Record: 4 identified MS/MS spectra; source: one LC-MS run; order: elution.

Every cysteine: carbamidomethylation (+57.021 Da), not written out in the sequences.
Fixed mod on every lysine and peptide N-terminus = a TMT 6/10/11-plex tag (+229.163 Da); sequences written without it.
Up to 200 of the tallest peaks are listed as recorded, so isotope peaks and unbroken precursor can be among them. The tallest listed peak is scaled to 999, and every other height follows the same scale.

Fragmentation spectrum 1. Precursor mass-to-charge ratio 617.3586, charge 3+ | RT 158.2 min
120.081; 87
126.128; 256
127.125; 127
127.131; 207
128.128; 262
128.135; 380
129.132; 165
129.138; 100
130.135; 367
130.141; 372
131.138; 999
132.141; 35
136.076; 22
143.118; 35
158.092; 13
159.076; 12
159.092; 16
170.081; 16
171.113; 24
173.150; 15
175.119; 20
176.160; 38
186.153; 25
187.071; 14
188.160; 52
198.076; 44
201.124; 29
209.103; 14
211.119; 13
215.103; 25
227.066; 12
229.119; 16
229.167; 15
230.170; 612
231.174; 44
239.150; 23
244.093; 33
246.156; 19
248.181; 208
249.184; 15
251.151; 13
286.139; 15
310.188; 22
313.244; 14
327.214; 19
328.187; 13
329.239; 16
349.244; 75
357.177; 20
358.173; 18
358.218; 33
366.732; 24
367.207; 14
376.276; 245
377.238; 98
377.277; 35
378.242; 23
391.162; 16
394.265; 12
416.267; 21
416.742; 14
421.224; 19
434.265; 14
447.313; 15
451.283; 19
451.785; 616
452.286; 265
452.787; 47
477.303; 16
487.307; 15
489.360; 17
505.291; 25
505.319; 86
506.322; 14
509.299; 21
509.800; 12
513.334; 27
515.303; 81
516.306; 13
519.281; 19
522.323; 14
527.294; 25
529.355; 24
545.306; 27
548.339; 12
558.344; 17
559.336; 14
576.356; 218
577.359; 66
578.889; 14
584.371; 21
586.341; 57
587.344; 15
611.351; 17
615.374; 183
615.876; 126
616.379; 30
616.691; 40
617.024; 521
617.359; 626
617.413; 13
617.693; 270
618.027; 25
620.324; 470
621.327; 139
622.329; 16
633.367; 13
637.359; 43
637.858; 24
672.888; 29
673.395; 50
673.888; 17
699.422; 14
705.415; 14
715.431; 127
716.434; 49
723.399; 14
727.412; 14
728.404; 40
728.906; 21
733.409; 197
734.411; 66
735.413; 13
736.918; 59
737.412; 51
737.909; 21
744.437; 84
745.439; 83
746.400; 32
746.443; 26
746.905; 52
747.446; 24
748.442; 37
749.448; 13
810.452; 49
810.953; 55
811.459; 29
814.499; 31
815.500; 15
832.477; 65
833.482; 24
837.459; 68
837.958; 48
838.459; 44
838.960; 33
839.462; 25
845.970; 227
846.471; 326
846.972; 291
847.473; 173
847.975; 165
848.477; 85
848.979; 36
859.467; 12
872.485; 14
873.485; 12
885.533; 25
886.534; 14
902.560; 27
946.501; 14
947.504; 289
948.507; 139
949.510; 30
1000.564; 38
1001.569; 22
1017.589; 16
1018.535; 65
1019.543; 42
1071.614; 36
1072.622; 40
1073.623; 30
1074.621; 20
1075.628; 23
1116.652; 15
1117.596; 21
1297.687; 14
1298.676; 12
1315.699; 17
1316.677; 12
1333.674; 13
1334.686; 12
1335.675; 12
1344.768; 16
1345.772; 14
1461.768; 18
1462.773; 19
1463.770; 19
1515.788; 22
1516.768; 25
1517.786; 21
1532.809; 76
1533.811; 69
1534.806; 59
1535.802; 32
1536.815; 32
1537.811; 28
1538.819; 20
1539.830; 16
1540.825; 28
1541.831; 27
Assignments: 376.276 is y1 +K, 505.319 is y2 +E, 576.356 is y3 +A, 366.732 is y4²⁺ +R, 416.267 is y5²⁺ +V, 902.560 is y6 +A, 451.785 is y6²⁺, 1017.589 is y7 +D, 509.299 is y7²⁺, 1116.652 is y8 +V, 615.374 is y9²⁺ +L, 736.918 is y11²⁺ +QD, 377.238 is b1 +F, 620.324 is b3 +QD, 733.409 is b4 +L, 832.477 is b5 +V, 947.504 is b6 +D, 1018.535 is b7 +A, 637.359 is b9²⁺ +VR, 487.307 is y2-H2O, 558.344 is y3-H2O, 715.431 is y4-NH3, 358.218 is y4-NH3²⁺, 814.499 is y5-NH3, 885.533 is y6-NH3, 1000.564 is y7-NH3, 349.244 is a1, 477.303 is a2, 705.415 is a4, 611.351 is p-NH3³⁺, 617.024 is p³⁺, 143.118 is internal-AV-CO, 159.076 is internal-DA-CO, 171.113 is internal-AV, 187.071 is internal-DA, 201.124 is internal-DL-CO, 215.103 is internal-VD, 229.119 is internal-DL, 244.093 is internal-QD, 286.139 is internal-VDA, 327.214 is internal-AVR, 328.187 is internal-DLV, 357.177 is internal-QDL, 120.081 is Imm-F, 230.170 is whole tag, 126.128 is reporter ion, 127.125 is reporter ion, 127.131 is reporter ion, 128.128 is reporter ion, 128.135 is reporter ion, 129.132 is reporter ion, 129.138 is reporter ion, 130.135 is reporter ion, 130.141 is reporter ion, 131.138 is reporter ion, 132.141 is reporter ion iso1, 231.174 is whole tag iso1, 377.277 is y1 iso1, 378.242 is b1 iso1, 452.286 is y6²⁺ iso1, 452.787 is y6²⁺ iso2, 506.322 is y2 iso1, 509.800 is y7²⁺ iso1, 577.359 is y3 iso1, 615.876 is y9²⁺ iso1, 616.379 is y9²⁺ iso2, 617.359 is p³⁺ iso1, 617.693 is p³⁺ iso2, 618.027 is p³⁺ iso3, 621.327 is b3 iso1, 622.329 is b3 iso2, 637.858 is b9²⁺ iso1, 716.434 is y4-NH3 iso1, 734.411 is b4 iso1, 735.413 is b4 iso2, 815.500 is y5-NH3 iso1, 833.482 is b5 iso1, 886.534 is y6-NH3 iso1, 948.507 is b6 iso1, 949.510 is b6 iso2, 1001.569 is y7-NH3 iso1, 1019.543 is b7 iso1
Assignment: FQDLVDAVRAEK via the M+1 peak
Estimated confidence: 99%
Calculated mass: 1848.0511 Da
Organism: Homo sapiens

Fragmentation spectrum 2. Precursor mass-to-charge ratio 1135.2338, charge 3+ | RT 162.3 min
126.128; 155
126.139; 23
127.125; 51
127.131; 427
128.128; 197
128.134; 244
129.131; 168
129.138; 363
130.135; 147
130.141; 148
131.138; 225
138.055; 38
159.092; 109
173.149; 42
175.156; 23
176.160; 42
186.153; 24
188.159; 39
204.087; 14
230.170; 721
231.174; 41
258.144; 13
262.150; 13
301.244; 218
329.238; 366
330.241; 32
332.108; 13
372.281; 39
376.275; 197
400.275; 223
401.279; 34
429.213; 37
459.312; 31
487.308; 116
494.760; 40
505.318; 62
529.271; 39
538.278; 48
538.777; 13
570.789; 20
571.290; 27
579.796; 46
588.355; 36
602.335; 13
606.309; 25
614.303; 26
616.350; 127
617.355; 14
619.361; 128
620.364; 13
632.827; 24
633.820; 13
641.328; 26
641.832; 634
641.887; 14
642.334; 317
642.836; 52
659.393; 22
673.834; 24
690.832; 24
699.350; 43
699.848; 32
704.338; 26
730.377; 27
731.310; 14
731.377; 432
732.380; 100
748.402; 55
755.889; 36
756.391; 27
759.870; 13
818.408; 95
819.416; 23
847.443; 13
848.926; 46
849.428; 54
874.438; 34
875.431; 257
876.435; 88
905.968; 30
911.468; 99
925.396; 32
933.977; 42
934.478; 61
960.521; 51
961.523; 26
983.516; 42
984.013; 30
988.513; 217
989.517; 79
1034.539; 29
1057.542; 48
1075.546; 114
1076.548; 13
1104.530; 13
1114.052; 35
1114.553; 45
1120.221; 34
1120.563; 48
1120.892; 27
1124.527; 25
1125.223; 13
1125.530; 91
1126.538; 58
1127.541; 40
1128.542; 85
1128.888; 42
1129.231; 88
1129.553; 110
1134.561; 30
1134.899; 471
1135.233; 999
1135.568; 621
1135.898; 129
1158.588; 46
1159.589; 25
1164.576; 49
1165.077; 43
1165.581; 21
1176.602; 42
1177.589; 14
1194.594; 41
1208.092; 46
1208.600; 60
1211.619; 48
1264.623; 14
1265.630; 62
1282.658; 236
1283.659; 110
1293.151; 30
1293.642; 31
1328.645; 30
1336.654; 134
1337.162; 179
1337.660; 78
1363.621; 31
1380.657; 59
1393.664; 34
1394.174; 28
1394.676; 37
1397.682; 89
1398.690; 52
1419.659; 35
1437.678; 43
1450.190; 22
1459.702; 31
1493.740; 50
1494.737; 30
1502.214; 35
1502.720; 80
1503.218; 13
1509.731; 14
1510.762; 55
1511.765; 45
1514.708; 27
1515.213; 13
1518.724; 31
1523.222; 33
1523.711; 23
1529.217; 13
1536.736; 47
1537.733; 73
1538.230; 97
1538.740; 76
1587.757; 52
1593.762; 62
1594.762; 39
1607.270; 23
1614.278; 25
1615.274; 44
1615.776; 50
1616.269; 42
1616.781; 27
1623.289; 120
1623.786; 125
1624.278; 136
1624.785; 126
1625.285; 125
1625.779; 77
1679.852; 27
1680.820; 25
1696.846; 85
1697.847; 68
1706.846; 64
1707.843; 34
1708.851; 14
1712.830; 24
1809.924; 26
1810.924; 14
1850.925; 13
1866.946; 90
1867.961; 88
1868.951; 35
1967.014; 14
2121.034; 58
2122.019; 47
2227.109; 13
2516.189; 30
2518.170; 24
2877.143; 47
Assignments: 376.275 is y1 +K, 505.318 is y2 +E, 619.361 is y3 +N, 748.402 is y4 +E, 911.468 is y5 +Y, 1211.619 is y8 +GSR, 606.309 is y8²⁺, 1282.658 is y9 +A, 641.832 is y9²⁺, 1397.682 is y10 +D, 699.350 is y10²⁺, 1510.762 is y11 +I, 755.889 is y11²⁺, 1696.846 is y12 +W, 848.926 is y12²⁺, 1809.924 is y13 +L, 1866.946 is y14 +G, 933.977 is y14²⁺, 983.516 is y15²⁺ +V, 2227.109 is y17 +CT, 1114.052 is y17²⁺, 1164.576 is y18²⁺ +T, 1208.092 is y19²⁺ +S, 1264.623 is y20²⁺ +L, 1293.151 is y21²⁺ +G, 1336.654 is y22²⁺ +S, 1502.214 is y25²⁺ +SED, 1537.733 is y26²⁺ +A, 329.238 is b1 +V, 400.275 is b2 +A, 487.308 is b3 +S, 616.350 is b4 +E, 731.377 is b5 +D, 818.408 is b6 +S, 875.431 is b7 +G, 988.513 is b8 +L, 1075.546 is b9 +S, 1176.602 is b10 +T, 1437.678 is b12 +CT, 1536.736 is b13 +V, 1593.762 is b14 +G, 1706.846 is b15 +L, 2121.034 is b18 +WID, 602.335 is y3-NH3, 1194.594 is y8-NH3, 1265.630 is y9-NH3, 632.827 is y9-H2O²⁺, 1380.657 is y10-NH3, 690.832 is y10-NH3²⁺, 1493.740 is y11-NH3, 1450.190 is y24-NH3²⁺, 1529.217 is y26-NH3²⁺, 1057.542 is b9-H2O, 1158.588 is b10-H2O, 1419.659 is b12-H2O, 1518.724 is b13-H2O, 301.244 is a1, 372.281 is a2, 459.312 is a3, 588.355 is a4, 960.521 is a8, 1134.899 is p³⁺, 258.144 is internal-SGL, 332.108 is internal-SED, 159.092 is Imm-W, 230.170 is whole tag, 126.128 is reporter ion, 127.125 is reporter ion, 127.131 is reporter ion, 128.128 is reporter ion, 128.134 is reporter ion, 129.131 is reporter ion, 129.138 is reporter ion, 130.135 is reporter ion, 130.141 is reporter ion, 131.138 is reporter ion, 231.174 is whole tag iso1, 330.241 is b1 iso1, 401.279 is b2 iso1, 617.355 is b4 iso1, 620.364 is y3 iso1, 642.334 is y9²⁺ iso1, 642.836 is y9²⁺ iso2, 699.848 is y10²⁺ iso1, 732.380 is b5 iso1, 756.391 is y11²⁺ iso1, 819.416 is b6 iso1, 849.428 is y12²⁺ iso1, 876.435 is b7 iso1, 934.478 is y14²⁺ iso1, 961.523 is a8 iso1, 984.013 is y15²⁺ iso1, 989.517 is b8 iso1, 1076.548 is b9 iso1, 1114.553 is y17²⁺ iso1, 1135.233 is p³⁺ iso1, 1135.568 is p³⁺ iso2, 1135.898 is p³⁺ iso3, 1159.589 is b10-H2O iso1, 1165.077 is y18²⁺ iso1, 1165.581 is y18²⁺ iso2, 1208.600 is y19²⁺ iso1, 1283.659 is y9 iso1, 1293.642 is y21²⁺ iso1, 1337.162 is y22²⁺ iso1, 1337.660 is y22²⁺ iso2, 1398.690 is y10 iso1, 1494.737 is y11-NH3 iso1, 1502.720 is y25²⁺ iso1, 1503.218 is y25²⁺ iso2, 1511.765 is y11 iso1, 1538.230 is y26²⁺ iso1, 1538.740 is y26²⁺ iso2, 1594.762 is b14 iso1, 1697.847 is y12 iso1, 1707.843 is b15 iso1, 1708.851 is b15 iso2, 1810.924 is y13 iso1, 1867.961 is y14 iso1, 1868.951 is y14 iso2
Assignment: VASEDSGLSTCTVGLWIDAGSRYENEK via the M+1 peak
Estimated confidence: 99%
Calculated mass: 3401.6815 Da
Organism: Homo sapiens

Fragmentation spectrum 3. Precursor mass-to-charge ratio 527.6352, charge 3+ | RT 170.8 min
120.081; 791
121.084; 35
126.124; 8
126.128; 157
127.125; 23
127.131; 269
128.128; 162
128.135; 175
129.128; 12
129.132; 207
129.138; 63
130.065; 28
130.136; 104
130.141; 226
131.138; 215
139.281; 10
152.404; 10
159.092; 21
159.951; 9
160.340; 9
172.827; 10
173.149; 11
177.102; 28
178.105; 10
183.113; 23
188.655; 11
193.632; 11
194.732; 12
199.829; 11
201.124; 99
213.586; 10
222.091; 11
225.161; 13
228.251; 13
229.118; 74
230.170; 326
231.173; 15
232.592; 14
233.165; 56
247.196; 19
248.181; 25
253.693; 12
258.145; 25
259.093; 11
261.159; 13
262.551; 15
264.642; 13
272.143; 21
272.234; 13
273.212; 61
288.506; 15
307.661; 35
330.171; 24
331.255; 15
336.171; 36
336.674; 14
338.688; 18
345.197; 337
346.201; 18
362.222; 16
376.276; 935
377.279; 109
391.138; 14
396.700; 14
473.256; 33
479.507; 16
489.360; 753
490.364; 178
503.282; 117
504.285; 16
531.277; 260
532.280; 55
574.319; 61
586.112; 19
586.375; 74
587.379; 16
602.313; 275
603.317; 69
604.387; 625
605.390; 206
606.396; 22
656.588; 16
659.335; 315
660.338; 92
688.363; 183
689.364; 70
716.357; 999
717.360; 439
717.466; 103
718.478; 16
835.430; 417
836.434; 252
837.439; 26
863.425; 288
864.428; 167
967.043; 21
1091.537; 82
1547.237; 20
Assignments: 376.276 is y1 +K, 489.360 is y2 +L, 604.387 is y3 +D, 717.466 is y4 +L, 345.197 is b1 +D, 531.277 is b2 +W, 602.313 is b3 +A, 659.335 is b4 +G, 716.357 is b5 +G, 863.425 is b6 +F, 1091.537 is b8 +LD, 586.375 is y3-H2O, 503.282 is a2, 574.319 is a3, 688.363 is a5, 835.430 is a6, 201.124 is internal-LD-CO, 229.118 is internal-LD, 233.165 is internal-FL-CO, 261.159 is internal-FL, 120.081 is Imm-F, 159.092 is Imm-W, 230.170 is whole tag, 126.124 is reporter ion, 126.128 is reporter ion, 127.125 is reporter ion, 127.131 is reporter ion, 128.128 is reporter ion, 128.135 is reporter ion, 129.128 is reporter ion, 129.132 is reporter ion, 129.138 is reporter ion, 130.136 is reporter ion, 130.141 is reporter ion, 131.138 is reporter ion, 121.084 is Imm-F iso1, 231.173 is whole tag iso1, 346.201 is b1 iso1, 377.279 is y1 iso1, 490.364 is y2 iso1, 504.285 is a2 iso1, 532.280 is b2 iso1, 587.379 is y3-H2O iso1, 603.317 is b3 iso1, 605.390 is y3 iso1, 606.396 is y3 iso2, 660.338 is b4 iso1, 689.364 is a5 iso1, 717.360 is b5 iso1, 836.434 is a6 iso1, 837.439 is a6 iso2, 864.428 is b6 iso1
Assignment: DWAGGFLDLK via the M+1 peak
Estimated confidence: 99%
Calculated mass: 1578.8812 Da
Organism: Homo sapiens

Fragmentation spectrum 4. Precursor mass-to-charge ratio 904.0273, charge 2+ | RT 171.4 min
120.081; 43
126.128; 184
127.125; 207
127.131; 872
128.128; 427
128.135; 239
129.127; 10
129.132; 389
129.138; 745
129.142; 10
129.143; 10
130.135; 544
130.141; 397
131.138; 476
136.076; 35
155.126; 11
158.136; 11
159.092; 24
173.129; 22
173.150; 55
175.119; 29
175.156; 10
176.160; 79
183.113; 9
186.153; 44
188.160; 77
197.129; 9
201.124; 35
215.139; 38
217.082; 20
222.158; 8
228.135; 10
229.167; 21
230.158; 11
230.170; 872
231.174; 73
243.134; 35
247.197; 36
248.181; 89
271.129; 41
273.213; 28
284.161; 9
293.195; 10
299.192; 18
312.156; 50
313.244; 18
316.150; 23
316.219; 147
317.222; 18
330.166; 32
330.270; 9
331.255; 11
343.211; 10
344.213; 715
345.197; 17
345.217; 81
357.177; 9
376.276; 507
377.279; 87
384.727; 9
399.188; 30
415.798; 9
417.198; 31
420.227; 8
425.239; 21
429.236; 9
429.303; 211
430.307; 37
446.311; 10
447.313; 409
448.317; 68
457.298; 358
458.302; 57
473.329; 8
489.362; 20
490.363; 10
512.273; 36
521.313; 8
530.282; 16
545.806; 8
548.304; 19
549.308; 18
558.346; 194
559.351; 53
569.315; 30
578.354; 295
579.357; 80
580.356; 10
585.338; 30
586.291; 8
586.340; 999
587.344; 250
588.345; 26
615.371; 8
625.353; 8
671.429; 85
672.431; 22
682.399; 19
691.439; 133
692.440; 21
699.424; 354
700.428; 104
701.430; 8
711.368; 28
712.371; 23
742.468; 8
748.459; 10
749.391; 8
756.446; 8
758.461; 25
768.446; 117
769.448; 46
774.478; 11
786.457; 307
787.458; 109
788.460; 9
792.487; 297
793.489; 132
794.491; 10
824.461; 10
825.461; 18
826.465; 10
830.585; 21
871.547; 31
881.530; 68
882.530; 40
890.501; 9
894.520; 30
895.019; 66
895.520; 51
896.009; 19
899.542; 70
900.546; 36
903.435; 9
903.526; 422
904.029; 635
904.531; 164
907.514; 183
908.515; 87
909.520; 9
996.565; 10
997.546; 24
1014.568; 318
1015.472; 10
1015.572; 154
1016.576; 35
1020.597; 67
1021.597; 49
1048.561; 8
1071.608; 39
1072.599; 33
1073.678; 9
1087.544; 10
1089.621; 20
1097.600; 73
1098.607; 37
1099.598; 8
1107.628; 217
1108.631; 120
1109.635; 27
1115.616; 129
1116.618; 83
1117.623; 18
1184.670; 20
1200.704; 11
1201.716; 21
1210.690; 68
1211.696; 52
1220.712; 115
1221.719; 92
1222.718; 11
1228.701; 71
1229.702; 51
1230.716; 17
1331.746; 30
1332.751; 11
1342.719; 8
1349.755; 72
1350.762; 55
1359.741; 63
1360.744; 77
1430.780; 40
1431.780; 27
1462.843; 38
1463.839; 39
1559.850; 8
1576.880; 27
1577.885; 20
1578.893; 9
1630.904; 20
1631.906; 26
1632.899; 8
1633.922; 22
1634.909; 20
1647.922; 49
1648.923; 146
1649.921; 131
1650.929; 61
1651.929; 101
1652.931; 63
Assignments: 376.276 is y1 +K, 447.313 is y2 +A, 578.354 is y3 +M, 691.439 is y4 +L, 792.487 is y5 +T, 907.514 is y6 +D, 1020.597 is y7 +I, 1107.628 is y8 +S, 1220.712 is y9 +I, 1349.755 is y10 +E, 1462.843 is y11 +L, 344.213 is b1 +N, 457.298 is b2 +L, 586.340 is b3 +E, 699.424 is b4 +I, 786.457 is b5 +S, 899.542 is b6 +I, 1014.568 is b7 +D, 1115.616 is b8 +T, 1228.701 is b9 +L, 1359.741 is b10 +M, 1430.780 is b11 +A, 774.478 is y5-H2O, 1089.621 is y8-H2O, 545.806 is y8-NH3²⁺, 1331.746 is y10-H2O, 569.315 is b3-NH3, 682.399 is b4-NH3, 768.446 is b5-H2O, 881.530 is b6-H2O, 996.565 is b7-H2O, 997.546 is b7-NH3, 1097.600 is b8-H2O, 1210.690 is b9-H2O, 1342.719 is b10-NH3, 316.219 is a1, 429.303 is a2, 558.346 is a3, 671.429 is a4, 758.461 is a5, 871.547 is a6, 1200.704 is a9, 894.520 is p-H2O²⁺, 895.019 is p-NH3²⁺, 903.526 is p²⁺, 173.129 is internal-IS-CO, 183.113 is internal-IS-H2O, 197.129 is internal-TL-H2O, 201.124 is internal-IS, 215.139 is internal-TL, 217.082 is internal-DT, 243.134 is internal-LE, 312.156 is internal-EIS-H2O, 316.150 is internal-SID, 330.166 is internal-EIS, 417.198 is internal-SIDT, 429.236 is internal-ISID, 230.170 is whole tag, 126.128 is reporter ion, 127.125 is reporter ion, 127.131 is reporter ion, 128.128 is reporter ion, 128.135 is reporter ion, 129.127 is reporter ion, 129.132 is reporter ion, 129.138 is reporter ion, 129.142 is reporter ion, 129.143 is reporter ion, 130.135 is reporter ion, 130.141 is reporter ion, 131.138 is reporter ion, 231.174 is whole tag iso1, 317.222 is a1 iso1, 345.217 is b1 iso1, 377.279 is y1 iso1, 430.307 is a2 iso1, 448.317 is y2 iso1, 458.302 is b2 iso1, 559.351 is a3 iso1, 579.357 is y3 iso1, 580.356 is y3 iso2, 587.344 is b3 iso1, 588.345 is b3 iso2, 672.431 is a4 iso1, 692.440 is y4 iso1, 700.428 is b4 iso1, 701.430 is b4 iso2, 769.448 is b5-H2O iso1, 787.458 is b5 iso1, 788.460 is b5 iso2, 793.489 is y5 iso1, 794.491 is y5 iso2, 882.530 is b6-H2O iso1, 895.520 is p-NH3²⁺ iso1, 900.546 is b6 iso1, 904.029 is p²⁺ iso1, 904.531 is p²⁺ iso2, 908.515 is y6 iso1, 909.520 is y6 iso2, 1015.572 is b7 iso1, 1016.576 is b7 iso2, 1021.597 is y7 iso1, 1098.607 is b8-H2O iso1, 1108.631 is y8 iso1, 1109.635 is y8 iso2, 1116.618 is b8 iso1, 1117.623 is b8 iso2, 1201.716 is a9 iso1, 1211.696 is b9-H2O iso1, 1221.719 is y9 iso1, 1222.718 is y9 iso2, 1229.702 is b9 iso1, 1230.716 is b9 iso2, 1332.751 is y10-H2O iso1, 1350.762 is y10 iso1, 1360.744 is b10 iso1, 1431.780 is b11 iso1, 1463.839 is y11 iso1
Assignment: NLEISIDTLMAK via the M+1 peak
Estimated confidence: 99%
Calculated mass: 1805.0374 Da
Organism: Homo sapiens

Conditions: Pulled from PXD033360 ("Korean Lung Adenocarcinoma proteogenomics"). Species: Homo sapiens. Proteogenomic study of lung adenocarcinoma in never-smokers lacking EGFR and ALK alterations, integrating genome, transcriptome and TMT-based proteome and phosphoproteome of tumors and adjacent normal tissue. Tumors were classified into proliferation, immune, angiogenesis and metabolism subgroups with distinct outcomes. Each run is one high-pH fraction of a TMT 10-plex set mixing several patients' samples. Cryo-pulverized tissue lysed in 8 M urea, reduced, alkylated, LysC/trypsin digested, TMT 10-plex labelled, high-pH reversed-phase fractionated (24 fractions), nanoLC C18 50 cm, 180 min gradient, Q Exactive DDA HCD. Experimental condition: material: lung tissue; clinical group: never-smoker lung adenocarcinoma without EGFR or ALK alteration; extract: tryptic peptides, high-pH reversed-phase fraction, global proteome; fraction: 11. Proteins were digested with trypsin. How were the spectra acquired? On Q Exactive, using HCD.